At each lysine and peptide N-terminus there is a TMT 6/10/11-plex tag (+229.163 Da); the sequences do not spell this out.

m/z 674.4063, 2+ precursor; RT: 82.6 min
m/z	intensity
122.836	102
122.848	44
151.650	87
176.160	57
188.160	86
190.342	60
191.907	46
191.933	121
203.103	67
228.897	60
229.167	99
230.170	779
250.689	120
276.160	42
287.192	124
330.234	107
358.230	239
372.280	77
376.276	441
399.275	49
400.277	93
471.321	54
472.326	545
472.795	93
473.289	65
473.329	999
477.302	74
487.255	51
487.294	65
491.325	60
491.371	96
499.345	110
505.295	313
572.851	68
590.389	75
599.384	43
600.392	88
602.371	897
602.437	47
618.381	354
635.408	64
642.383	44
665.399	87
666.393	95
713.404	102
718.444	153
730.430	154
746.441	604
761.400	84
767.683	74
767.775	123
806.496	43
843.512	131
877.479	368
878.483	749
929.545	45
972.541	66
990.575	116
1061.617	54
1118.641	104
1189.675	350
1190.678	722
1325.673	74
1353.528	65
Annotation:
376.276  y1+ +K
602.371  y3+ +PE
730.430  y4+ +Q
843.512  y5+ +L
990.575  y6+ +F
1061.617  y7+ +A
287.192  b1+ +G
358.230  b2+ +A
505.295  b3+ +F
618.381  b4+ +L
746.441  b5+ +Q
972.541  b7+ +PE
713.404  y4-NH3+
330.234  a2+
477.302  a3+
590.389  a4+
718.444  a5+
665.399  precursor-H2O++
230.170  cleaved tag
Match: GAFLQPEK 99%
Modified residues: only the fixed ones; Molecular formula: C57[13C]8H104N12[15N]2O16; Calculated mass: 1346.7964 Da; Bond coverage: 6 of 7; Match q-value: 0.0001; Precursor neutral mass: 1346.798 Da

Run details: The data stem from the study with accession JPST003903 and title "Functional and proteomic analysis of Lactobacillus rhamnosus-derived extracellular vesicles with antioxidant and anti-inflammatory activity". Organism: Lacticaseibacillus rhamnosus. The study compares the proteomes of naturally secreted extracellular vesicles (EVs) and artificially generated cell-derived vesicles (CDVs) from a water kefir isolate of Lactobacillus rhamnosus. The vesicle types were also compared in antioxidant and anti-inflammatory cell assays. Six samples were TMT 6-plex labelled and pooled into one LC-MS/MS run. Recorded for this sample: strain: BS-Pro-8 (KCTC 15876BP); material: bacterial vesicles (extracellular vesicles and cell-derived vesicles, pooled); method: TMT 6-plex, nano-LC C18, Orbitrap Exploris 480; tmt channels: extracellular vesicles and cell-derived vesicles. Proteins were subjected to digestion with trypsin. Frag. method: HCD.